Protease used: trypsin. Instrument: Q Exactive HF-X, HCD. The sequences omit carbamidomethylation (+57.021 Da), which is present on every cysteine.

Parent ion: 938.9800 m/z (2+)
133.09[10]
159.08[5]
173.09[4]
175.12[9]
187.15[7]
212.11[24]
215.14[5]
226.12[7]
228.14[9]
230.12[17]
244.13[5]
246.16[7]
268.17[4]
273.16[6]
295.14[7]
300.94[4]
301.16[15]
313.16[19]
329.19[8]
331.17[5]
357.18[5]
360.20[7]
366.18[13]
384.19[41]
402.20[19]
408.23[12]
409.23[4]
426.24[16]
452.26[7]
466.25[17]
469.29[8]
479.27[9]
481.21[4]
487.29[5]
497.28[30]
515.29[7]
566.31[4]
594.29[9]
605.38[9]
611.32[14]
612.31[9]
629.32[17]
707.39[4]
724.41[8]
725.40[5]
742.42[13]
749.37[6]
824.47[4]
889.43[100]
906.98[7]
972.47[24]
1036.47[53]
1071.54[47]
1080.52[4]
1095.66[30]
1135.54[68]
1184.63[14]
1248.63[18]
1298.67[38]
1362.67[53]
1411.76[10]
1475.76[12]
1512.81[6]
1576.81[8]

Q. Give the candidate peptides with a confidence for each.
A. ASAATINIVM[+15.9949]PYYGYAR (confident)

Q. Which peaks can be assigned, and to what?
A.
b2 159.08
int AT 173.09
y1 175.12
int TI-CO 187.15
b3-H2O 212.11
int TI 215.14
int AAT-H2O 226.12
int IN 228.14
b3 230.12
int AAT 244.13
y2 246.16
a4 273.16
b4 301.16
int TIN 329.19
int SAAT 331.17
int IVM[+15.9949] 360.20
b5-H2O 384.19
b5 402.20
y3 409.23
y4 466.25
a6 487.29
b6-H2O 497.28
b6 515.29
b7-H2O 611.32
b7-NH3 612.31
b8-H2O 724.41
b8-NH3 725.40
b8 742.42
b9-NH3 824.47
y7 889.43
precursor-CH4SO++ 906.98
y8-CH4SO 972.47
y8 1036.47
y9-CH4SO 1071.54
y9 1135.54
y10-CH4SO 1184.63
y11-CH4SO 1298.67
y11 1362.67
y12-CH4SO 1411.76
y12 1475.76
y13-CH4SO 1512.81
y13 1576.81

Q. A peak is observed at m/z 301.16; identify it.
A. What appears at m/z 301.16 is b4, namely the first 4 residues (ASAA), charge 1+.

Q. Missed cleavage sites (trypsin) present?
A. No site was missed.